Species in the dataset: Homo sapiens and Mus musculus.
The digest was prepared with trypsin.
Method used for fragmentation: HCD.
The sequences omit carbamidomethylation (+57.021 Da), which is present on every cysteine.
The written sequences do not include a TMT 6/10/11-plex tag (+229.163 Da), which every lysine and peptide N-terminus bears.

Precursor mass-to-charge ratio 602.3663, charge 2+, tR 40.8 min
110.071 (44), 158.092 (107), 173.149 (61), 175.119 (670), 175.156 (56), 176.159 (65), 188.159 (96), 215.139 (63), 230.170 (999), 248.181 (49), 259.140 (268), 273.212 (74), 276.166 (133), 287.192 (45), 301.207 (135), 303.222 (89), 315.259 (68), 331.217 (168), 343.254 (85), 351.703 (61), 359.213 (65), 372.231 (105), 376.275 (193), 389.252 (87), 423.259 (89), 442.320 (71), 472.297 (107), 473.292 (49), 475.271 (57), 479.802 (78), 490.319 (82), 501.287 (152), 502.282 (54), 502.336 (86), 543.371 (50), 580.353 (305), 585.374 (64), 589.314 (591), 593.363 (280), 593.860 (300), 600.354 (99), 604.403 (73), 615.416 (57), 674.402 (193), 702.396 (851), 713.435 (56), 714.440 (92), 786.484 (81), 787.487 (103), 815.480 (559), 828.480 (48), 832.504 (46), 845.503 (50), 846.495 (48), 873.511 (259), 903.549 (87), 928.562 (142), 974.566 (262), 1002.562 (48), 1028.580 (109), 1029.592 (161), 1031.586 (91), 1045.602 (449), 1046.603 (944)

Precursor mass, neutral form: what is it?
Applying (m/z − 1.00728) × 2 yields 1202.718 Da.

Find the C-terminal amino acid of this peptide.
Arginine, written R.

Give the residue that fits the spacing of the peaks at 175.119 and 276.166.
Spacing 101.047 -> threonine (T), residue mass 101.048.

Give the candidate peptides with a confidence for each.
TSGNLIITR [secure]

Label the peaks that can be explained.
175.119 y1; 276.166 y2; 389.252 y3; 502.336 y4; 615.416 y5; 786.484 y7; 873.511 y8; 331.217 b1; 475.271 b3; 589.314 b4; 702.396 b5; 815.480 b6; 928.562 b7; 158.092 y1-NH3; 259.140 y2-NH3; 303.222 a1; 674.402 a5; 787.487 a6; 593.363 precursor-H2O²⁺; 593.860 precursor-NH3²⁺; 215.139 internal IT; 230.170 tag ion

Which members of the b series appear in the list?
b1, b3, b4, b5, b6 and b7.

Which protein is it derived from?
Structural maintenance of chromosomes protein 5 (Smc5, Q8CG46, Mus musculus), residues 130 to 138.